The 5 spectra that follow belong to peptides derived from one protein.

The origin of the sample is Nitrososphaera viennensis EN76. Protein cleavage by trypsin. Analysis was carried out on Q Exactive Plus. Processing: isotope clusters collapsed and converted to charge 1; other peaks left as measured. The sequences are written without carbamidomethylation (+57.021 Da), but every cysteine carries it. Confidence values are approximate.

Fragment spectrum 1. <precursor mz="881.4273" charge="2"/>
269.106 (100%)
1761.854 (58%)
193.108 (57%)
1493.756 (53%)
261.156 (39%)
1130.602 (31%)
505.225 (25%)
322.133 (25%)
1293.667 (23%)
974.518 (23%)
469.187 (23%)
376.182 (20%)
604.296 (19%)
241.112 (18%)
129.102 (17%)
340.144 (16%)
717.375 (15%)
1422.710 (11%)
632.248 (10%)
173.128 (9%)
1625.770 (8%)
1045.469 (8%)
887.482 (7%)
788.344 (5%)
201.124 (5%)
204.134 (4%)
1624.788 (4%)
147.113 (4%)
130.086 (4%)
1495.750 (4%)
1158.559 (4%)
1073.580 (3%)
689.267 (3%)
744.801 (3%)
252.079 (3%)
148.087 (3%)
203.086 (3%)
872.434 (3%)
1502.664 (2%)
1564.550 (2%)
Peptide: HMAEYGVSGLLVEDGGK, probability 99%
What each peak is: {"y1-H2O": 129.102, "y1-NH3": 130.086, "y1": 147.113, "internal-MA": 203.086, "y2": 204.134, "a2": 241.112, "y3": 261.156, "b2": 269.106, "b3-H2O": 322.133, "b3": 340.144, "y4": 376.182, "b4": 469.187, "y5": 505.225, "y6": 604.296, "b5": 632.248, "b6": 689.267, "y7": 717.375, "b7": 788.344, "y9": 887.482, "y10": 974.518, "b10": 1045.469, "y11": 1073.580, "y12": 1130.602, "b11": 1158.559, "y13": 1293.667, "y14": 1422.710, "y15": 1493.756, "y16": 1624.788, "p": 1761.854}

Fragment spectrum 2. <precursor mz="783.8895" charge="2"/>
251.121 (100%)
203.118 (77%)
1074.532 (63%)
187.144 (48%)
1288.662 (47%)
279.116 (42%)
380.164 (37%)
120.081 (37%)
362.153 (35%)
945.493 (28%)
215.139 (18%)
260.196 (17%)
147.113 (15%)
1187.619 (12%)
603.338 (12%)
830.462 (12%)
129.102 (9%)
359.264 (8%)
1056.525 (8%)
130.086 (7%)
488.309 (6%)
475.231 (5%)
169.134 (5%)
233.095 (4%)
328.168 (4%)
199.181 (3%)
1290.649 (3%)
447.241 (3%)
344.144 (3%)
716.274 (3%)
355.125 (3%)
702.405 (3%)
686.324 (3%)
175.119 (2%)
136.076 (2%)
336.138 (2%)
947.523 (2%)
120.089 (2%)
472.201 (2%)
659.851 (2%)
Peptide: FMTIEDQVDEVLK, probability 99%
What each peak is: {"immonium F": 120.081, "y1-H2O": 129.102, "y1-NH3": 130.086, "y1": 147.113, "internal-TI-CO": 187.144, "internal-TI": 215.139, "internal-MT": 233.095, "a2": 251.121, "y2": 260.196, "b2": 279.116, "internal-VDE": 344.144, "y3": 359.264, "b3-H2O": 362.153, "b3": 380.164, "internal-EDQV": 472.201, "b4-H2O": 475.231, "y4": 488.309, "y5": 603.338, "y6": 702.405, "y7": 830.462, "y8": 945.493, "y9-H2O": 1056.525, "y9": 1074.532, "y10": 1187.619, "y11": 1288.662}

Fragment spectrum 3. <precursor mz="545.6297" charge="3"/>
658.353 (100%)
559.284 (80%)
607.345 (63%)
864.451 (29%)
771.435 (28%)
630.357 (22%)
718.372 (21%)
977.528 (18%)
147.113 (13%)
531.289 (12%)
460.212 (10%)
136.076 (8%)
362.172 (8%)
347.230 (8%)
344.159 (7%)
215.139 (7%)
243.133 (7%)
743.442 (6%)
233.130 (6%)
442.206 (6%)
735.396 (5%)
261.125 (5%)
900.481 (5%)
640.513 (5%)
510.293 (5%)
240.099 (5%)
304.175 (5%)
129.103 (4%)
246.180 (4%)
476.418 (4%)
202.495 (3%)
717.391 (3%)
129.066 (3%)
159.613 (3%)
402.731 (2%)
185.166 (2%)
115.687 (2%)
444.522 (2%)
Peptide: RSESVVIEQPYTVK, probability 99%
What each peak is: {"y1-H2O": 129.103, "immonium Y": 136.076, "y1": 147.113, "internal-IE-CO": 215.139, "internal-PY-CO": 233.130, "internal-IE": 243.133, "y2": 246.180, "internal-PY": 261.125, "y5²⁺": 304.175, "internal-PYT-H2O": 344.159, "y3": 347.230, "internal-PYT": 362.172, "b4-H2O": 442.206, "b4": 460.212, "y4": 510.293, "a5": 531.289, "b5": 559.284, "y5": 607.345, "a6": 630.357, "b6": 658.353, "y6-H2O": 717.391, "y6-NH3": 718.372, "y6": 735.396, "a7": 743.442, "b7": 771.435, "y7": 864.451, "b8": 900.481, "y8": 977.528}

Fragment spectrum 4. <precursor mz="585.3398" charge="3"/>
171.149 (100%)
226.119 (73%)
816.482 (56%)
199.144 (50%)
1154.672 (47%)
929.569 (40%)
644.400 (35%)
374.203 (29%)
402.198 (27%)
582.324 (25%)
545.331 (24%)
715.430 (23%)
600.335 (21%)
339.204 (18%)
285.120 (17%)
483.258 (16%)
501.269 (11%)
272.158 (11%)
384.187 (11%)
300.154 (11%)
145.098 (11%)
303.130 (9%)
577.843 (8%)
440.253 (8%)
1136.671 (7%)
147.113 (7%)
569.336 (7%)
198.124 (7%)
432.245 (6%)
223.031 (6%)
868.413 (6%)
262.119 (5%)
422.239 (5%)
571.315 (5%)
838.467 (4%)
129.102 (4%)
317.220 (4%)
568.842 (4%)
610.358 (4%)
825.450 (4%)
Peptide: VVTGSGVPQLTAVIDAVK, probability 99%
What each peak is: {"y1-H2O": 129.102, "y1": 147.113, "a2": 171.149, "internal-PQ-CO": 198.124, "b2": 199.144, "internal-PQ": 226.119, "internal-IDA": 300.154, "internal-TGSG": 303.130, "y3": 317.220, "b4-H2O": 339.204, "y4": 432.245, "internal-PQLT": 440.253, "b6-H2O": 483.258, "b6": 501.269, "y5": 545.331, "y11-H2O²⁺": 568.842, "y11-NH3²⁺": 569.336, "y11²⁺": 577.843, "b7-H2O": 582.324, "b7": 600.335, "internal-PQLTAV": 610.358, "y6": 644.400, "y7": 715.430, "y8": 816.482, "b9": 825.450, "y9": 929.569, "y11-H2O": 1136.671, "y11": 1154.672}

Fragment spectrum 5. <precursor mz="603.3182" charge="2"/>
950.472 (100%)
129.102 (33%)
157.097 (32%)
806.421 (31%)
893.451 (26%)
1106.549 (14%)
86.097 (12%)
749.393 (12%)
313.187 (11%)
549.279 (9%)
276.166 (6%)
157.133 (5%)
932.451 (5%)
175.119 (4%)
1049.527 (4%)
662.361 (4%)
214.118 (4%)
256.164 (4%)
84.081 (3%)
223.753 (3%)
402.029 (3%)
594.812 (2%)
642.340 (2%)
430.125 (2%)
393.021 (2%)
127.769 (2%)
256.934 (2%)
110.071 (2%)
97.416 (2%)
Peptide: VGVGSGSICITR, probability 99%
What each peak is: {"immonium L/I": 86.097, "a2": 129.102, "b2": 157.097, "y1": 175.119, "internal-GVG": 214.118, "b3": 256.164, "y2": 276.166, "b4": 313.187, "y4": 549.279, "p-NH3²⁺": 594.812, "y5": 662.361, "y6": 749.393, "y7": 806.421, "y8": 893.451, "y9-H2O": 932.451, "y9": 950.472, "y10": 1049.527, "y11": 1106.549}

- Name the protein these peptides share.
  Inosine-5'-monophosphate dehydrogenase (guaB, A0A060HU17).

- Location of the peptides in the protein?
  FMTIEDQVDEVLK (72-84), RSESVVIEQPYTVK (87-100), HMAEYGVSGLLVEDGGK (111-127), VGVGSGSICITR (293-304), VVTGSGVPQLTAVIDAVK (305-322).

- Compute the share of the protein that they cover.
  16% of the protein: 74 of 477 residues.